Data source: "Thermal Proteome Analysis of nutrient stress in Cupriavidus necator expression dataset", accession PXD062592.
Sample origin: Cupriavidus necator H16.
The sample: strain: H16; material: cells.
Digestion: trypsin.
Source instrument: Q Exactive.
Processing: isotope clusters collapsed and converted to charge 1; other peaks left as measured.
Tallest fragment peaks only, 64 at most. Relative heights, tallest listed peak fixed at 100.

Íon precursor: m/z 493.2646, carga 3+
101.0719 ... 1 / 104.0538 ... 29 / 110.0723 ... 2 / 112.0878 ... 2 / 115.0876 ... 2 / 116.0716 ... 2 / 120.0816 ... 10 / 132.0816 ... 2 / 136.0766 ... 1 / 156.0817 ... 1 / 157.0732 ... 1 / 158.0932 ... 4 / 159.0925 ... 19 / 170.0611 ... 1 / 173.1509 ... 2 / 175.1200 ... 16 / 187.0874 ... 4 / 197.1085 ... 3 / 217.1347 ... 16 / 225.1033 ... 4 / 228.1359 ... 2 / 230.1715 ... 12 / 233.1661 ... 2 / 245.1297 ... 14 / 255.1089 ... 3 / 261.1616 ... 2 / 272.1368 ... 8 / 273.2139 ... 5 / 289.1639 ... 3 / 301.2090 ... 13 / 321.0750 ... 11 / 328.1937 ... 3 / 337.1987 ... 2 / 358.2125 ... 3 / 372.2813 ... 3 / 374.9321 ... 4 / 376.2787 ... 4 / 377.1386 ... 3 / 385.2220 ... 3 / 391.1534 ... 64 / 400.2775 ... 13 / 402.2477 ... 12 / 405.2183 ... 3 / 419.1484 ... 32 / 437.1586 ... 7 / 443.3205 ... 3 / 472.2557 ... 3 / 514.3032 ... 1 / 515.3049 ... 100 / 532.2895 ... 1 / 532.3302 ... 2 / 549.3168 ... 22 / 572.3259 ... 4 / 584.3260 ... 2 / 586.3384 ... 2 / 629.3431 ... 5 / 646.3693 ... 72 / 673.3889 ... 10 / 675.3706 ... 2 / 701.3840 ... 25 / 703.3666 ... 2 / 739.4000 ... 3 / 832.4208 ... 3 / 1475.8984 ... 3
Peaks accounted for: {"175.1200": "y1 +R", "289.1639": "y2 +N", "402.2477": "y3 +L", "549.3168": "y4 +F", "646.3693": "y5 +P", "301.2090": "b1 +(+229.16)-A", "400.2775": "b2 +V", "515.3049": "b3 +D", "701.3840": "b4 +W", "832.4208": "b5 +M", "158.0932": "y1-NH3", "272.1368": "y2-NH3", "385.2220": "y3-NH3", "532.2895": "y4-NH3", "629.3431": "y5-NH3", "273.2139": "a1", "372.2813": "a2", "673.3889": "a4", "739.4000": "p++", "217.1347": "internal PF-CO", "228.1359": "internal LN", "233.1661": "internal FL-CO", "245.1297": "internal PF", "261.1616": "internal FL", "358.2125": "internal PFL", "472.2557": "internal PFLN", "104.0538": "M immonium", "112.0878": "R-NH3 immonium", "120.0816": "F immonium", "159.0925": "W immonium", "230.1715": "tag ion"}
Interpretation: (+229.16)-AVDWMPFLNR - 99%
Mods: a TMT 6/10/11-plex tag on the N-terminus
Error: -2.1 ppm
Intensity explained: 70%
Bonds covered: 9 of 9
Protein's organism: Cupriavidus necator
Order taken from the database: none